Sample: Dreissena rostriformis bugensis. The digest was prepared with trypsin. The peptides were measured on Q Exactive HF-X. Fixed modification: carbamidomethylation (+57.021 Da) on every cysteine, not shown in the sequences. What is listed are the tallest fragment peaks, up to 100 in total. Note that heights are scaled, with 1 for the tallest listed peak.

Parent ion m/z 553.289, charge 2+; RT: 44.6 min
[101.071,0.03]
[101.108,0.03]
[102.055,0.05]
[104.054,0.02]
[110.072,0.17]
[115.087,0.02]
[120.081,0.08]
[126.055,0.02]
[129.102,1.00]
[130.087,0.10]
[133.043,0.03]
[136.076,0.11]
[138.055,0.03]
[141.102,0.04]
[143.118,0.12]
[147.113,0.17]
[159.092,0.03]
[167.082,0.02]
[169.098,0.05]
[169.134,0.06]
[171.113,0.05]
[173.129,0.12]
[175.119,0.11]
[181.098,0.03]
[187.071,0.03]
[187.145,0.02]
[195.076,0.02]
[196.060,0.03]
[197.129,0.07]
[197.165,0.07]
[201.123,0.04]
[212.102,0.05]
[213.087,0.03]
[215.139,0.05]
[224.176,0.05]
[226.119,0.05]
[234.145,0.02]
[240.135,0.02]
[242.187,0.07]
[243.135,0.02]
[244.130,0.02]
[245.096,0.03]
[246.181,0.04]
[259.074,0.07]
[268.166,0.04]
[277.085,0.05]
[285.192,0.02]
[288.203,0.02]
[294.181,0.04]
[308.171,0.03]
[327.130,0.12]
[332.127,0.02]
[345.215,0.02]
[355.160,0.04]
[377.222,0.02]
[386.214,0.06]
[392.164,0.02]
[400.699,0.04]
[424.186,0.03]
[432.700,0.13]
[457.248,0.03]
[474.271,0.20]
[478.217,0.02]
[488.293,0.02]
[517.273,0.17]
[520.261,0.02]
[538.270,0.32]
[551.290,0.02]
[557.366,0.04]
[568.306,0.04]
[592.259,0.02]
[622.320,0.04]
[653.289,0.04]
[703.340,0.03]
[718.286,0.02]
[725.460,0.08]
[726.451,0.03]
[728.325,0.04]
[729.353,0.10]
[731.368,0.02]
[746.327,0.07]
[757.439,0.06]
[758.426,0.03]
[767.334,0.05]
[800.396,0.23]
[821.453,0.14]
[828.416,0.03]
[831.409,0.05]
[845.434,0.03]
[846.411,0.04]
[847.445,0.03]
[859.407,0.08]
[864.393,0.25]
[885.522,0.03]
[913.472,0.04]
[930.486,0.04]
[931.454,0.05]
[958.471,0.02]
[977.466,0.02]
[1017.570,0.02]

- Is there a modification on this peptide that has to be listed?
  Yes, as follows: oxidation on M7.

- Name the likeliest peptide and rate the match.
  KLPNDPM[+15.9949]FK
Certainty: confident

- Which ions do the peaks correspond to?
  101.108 a1 | 104.054 M immonium | 120.081 F immonium | 129.102 y1-H2O | 130.087 y1-NH3 | 147.113 y1 | 224.176 b2-H2O | 242.187 b2 | 294.181 y2 | 327.130 int PND | 377.222 y3-CH4SO | 392.164 int PM[+15.9949]F | 400.699 y7-CH4SO++ | 424.186 y3-NH3 | 432.700 y7++ | 474.271 y4-CH4SO | 520.261 y4-H2O | 538.270 y4 | 568.306 b5 | 703.340 y6-CH4SO | 718.286 int PNDPM[+15.9949]F | 767.334 y6 | 800.396 y7-CH4SO | 864.393 y7 | 913.472 y8-CH4SO

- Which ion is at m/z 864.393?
  For m/z 864.393, the assignment is y7: the last 7 residues (PNDPMFK), charge 1+.